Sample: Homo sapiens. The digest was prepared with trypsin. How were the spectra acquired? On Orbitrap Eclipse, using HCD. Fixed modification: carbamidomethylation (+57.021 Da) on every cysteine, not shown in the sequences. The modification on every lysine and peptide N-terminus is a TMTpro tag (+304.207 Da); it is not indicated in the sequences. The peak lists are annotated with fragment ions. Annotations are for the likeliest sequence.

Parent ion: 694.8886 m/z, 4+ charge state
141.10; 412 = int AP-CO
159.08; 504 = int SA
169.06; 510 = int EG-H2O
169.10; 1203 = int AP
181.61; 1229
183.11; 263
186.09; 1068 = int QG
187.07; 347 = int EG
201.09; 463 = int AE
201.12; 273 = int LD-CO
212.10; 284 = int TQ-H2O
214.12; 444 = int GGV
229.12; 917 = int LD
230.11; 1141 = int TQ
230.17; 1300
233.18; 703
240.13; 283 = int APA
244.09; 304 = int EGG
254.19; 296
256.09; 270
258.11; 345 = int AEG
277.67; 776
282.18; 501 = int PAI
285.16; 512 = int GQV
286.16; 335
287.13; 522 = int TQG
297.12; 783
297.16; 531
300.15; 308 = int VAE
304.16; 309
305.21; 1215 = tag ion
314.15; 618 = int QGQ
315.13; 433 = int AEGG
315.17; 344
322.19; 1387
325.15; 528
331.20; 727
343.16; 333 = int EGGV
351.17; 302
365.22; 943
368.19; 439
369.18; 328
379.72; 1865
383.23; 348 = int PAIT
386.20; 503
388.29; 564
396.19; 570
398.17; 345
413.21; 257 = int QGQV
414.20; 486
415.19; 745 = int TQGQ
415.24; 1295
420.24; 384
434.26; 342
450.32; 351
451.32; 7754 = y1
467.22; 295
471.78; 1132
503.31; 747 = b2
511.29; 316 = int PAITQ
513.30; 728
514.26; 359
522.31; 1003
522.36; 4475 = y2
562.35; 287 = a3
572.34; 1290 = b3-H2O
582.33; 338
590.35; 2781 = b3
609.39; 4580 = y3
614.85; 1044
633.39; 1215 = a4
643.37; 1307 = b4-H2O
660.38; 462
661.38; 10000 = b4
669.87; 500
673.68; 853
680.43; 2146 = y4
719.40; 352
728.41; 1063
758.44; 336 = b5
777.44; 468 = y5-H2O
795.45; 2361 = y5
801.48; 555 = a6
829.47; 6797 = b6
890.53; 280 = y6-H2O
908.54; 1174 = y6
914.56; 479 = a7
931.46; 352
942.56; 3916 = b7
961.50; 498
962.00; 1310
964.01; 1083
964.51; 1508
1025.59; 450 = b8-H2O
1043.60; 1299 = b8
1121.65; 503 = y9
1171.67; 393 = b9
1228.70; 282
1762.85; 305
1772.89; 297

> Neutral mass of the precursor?
Taking the proton mass 1.00728 off the m/z and then multiplying by 4 gives 2775.525 Da.

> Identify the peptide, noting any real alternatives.
* PTSAPAITQGQVAEGGVLDASAK (confidence 0.99)

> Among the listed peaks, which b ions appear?
b2, b3, b4, b5, b6, b7, b8 and b9.